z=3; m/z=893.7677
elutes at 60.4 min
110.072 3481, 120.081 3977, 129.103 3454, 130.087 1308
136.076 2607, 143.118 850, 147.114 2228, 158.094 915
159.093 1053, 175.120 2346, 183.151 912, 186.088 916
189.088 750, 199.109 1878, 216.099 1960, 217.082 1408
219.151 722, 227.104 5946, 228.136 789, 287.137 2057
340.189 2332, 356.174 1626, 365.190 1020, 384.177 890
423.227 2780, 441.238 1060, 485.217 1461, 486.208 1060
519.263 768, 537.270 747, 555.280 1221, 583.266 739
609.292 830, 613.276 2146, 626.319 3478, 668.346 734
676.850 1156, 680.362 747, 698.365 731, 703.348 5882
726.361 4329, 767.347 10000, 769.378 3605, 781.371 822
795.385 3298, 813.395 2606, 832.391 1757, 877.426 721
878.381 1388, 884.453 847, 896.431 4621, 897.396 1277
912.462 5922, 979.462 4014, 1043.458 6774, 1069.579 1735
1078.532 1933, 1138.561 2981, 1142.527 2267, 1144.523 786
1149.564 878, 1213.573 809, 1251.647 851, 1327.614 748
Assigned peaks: 147.114 is y1 +K | 365.190 is y3 +M(+15.99)A | 583.266 is y5 +SM | 767.347 is y7 +PS | 384.177 is y7++ | 1043.458 is y9 +FE | 1142.527 is y10 +V | 1213.573 is y11 +A | 1327.614 is y12 +N | 356.174 is b3 +AFH | 485.217 is b4 +E | 613.276 is b5 +Q | 726.361 is b6 +L | 813.395 is b7 +S | 912.462 is b8 +V | 1138.561 is b10 +PE | 1251.647 is b11 +I | 626.319 is b11++ | 676.850 is b12++ +T | 129.103 is y1-H2O | 130.087 is y1-NH3 | 519.263 is y5-CH4SO | 703.348 is y7-CH4SO | 832.391 is y8-CH4SO | 878.381 is y8-H2O | 979.462 is y9-CH4SO | 1078.532 is y10-CH4SO | 1149.564 is y11-CH4SO | 795.385 is b7-H2O | 698.365 is a6 | 158.094 is int NA-CO | 186.088 is int NA | 199.109 is int PE-CO | 216.099 is int TN | 227.104 is int PE | 287.137 is int TNA | 340.189 is int PEI | 441.238 is int PEIT | 555.280 is int PEITN | 110.072 is imm H | 120.081 is imm F
Suggested sequence: AFHEQLSVPEITNAVFEPSSMM(+15.99)AK
Estimated confidence: 0.70
Also possible: AFHEQLSVPEITNAVFEPSSM(+15.99)MAK [0.25]
Same sequence; the site is what is uncertain.
Neutral mass: 2678.281 Da

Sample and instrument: Protease for the digest: trypsin. Fragmentation technique: HCD.